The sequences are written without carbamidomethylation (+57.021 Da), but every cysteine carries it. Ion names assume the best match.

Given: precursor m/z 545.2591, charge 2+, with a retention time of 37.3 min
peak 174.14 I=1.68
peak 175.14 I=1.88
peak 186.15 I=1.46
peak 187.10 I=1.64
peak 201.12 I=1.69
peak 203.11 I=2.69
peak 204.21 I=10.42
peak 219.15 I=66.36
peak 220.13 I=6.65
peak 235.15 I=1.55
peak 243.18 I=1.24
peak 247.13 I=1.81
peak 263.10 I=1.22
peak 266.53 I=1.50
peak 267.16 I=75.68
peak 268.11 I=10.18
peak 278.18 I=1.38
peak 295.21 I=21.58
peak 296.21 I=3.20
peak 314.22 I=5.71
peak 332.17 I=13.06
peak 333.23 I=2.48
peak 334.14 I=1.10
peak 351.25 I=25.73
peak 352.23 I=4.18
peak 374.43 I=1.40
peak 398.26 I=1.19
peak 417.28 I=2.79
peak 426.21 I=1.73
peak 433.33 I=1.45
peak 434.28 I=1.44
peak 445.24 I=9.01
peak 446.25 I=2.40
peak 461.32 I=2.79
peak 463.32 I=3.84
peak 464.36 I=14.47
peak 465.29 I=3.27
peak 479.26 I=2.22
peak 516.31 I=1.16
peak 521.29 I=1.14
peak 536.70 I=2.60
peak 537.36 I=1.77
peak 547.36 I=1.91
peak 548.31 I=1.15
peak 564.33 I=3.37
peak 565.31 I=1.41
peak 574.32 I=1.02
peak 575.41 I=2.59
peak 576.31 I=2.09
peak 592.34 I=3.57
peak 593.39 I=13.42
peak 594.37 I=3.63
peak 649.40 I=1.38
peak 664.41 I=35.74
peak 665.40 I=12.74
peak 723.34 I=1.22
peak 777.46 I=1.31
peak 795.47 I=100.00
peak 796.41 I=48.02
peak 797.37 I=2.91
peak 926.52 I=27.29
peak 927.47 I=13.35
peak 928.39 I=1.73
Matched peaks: 204.21: y2, 351.25: y3, 464.36: y4, 593.39: y5, 664.41: y6, 795.47: y7, 926.52: y8, 295.21: b2, 575.41: y5-18, 479.26: b4-18, 267.16: a2, 352.23: y3 M+1, 465.29: y4 M+1, 594.37: y5 M+1, 665.40: y6 M+1, 796.41: y7 M+1, 927.47: y8 M+1
Putative peptide: YMMAELFGK (high)
Modified residues: none
Elemental formula: C50H76N10O13S2
Precursor mass error: +0.2 ppm
Bond coverage: 7 of 8
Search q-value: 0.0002
Measured neutral mass: 1088.504 Da
Order taken from the database: G8-K9

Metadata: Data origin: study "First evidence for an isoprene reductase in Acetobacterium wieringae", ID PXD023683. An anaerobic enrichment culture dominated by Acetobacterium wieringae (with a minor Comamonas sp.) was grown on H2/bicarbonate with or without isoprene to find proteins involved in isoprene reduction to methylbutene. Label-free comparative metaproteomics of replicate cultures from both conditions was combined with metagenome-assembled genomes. Sample details: organism: enrichment culture (Acetobacterium wieringae and Comamonas sp.); material: cells; medium: H2/bicarbonate minimal medium; treatment: isoprene; time: 10 days. The digestion used trypsin. The mass spectrometer used was Orbitrap Fusion Lumos, with HCD as the fragmentation method. Expect fragment mass errors of up to 0.5 m/z.